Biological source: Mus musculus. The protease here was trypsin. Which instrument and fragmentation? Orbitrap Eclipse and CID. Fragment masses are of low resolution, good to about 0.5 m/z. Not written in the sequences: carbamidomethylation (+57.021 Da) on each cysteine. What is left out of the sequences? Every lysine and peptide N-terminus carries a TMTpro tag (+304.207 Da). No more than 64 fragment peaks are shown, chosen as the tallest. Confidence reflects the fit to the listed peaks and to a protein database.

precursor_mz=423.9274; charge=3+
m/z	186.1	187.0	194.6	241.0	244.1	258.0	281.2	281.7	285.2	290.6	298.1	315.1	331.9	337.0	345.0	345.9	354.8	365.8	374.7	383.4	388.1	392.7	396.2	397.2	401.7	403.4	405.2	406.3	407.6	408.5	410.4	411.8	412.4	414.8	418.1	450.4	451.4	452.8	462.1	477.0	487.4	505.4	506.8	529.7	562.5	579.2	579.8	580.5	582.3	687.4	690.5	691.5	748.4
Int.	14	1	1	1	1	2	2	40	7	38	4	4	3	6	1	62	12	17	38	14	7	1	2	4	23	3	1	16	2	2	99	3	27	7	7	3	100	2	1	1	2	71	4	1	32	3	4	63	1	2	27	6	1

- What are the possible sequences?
  LSGEGAK
Match probability: 0.99
Competing matches: none found

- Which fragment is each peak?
  y3++ = 290.6, y4++ = 354.8, b5-H2O++ = 365.8, b5++ = 374.7, y5++ = 383.4, b6++ = 410.4, y1 = 451.4, b2 = 505.4, b3 = 562.5, y4-H2O = 690.5

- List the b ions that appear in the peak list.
  b2, b3, b5 and b6.

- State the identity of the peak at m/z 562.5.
  What appears at m/z 562.5 is b3, namely the first 3 residues (LSG), charge 1+.

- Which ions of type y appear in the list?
  y1, y3, y4 and y5.

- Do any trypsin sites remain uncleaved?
  Zero.